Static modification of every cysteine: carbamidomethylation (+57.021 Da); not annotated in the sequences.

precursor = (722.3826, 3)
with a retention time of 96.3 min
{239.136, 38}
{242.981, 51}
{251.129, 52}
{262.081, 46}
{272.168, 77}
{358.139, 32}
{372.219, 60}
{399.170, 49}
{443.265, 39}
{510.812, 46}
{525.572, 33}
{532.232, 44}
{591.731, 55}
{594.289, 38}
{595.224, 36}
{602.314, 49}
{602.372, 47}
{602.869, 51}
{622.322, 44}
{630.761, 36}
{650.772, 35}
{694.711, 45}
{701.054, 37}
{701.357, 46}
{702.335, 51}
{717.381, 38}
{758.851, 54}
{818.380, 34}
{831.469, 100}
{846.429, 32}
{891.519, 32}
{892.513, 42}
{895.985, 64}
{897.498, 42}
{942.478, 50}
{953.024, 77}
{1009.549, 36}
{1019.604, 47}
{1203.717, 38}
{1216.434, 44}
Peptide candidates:
1. M(ox)NLESEIEALKEELIFLK (0.90)
Modifications: oxidation on M1
Calculated monoisotopic mass: 2164.1337 Da
Precursor mass error: -3.6 ppm
Share of listed intensity explained: 29%
Cleavages seen: 8 of 17
Residues whose order the peaks leave open: S5-E8, A9-L10, E13-K18
Labelled peaks:
| m/z | ion |
|---|---|
| 262.081 | b2 |
| 358.139 | b3-NH3 |
| 602.372 | y10++ |
| 602.869 | y10++ 13C |
| 702.335 | b12++ |
| 831.469 | y14++ |
| 891.519 | y7 |
| 895.985 | y15++ |
| 1009.549 | y17++ |
| 1019.604 | y8 |
| 1203.717 | y10 |

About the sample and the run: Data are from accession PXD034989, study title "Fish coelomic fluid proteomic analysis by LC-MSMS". The sample was digested using trypsin. The instrument was timsTOF Pro.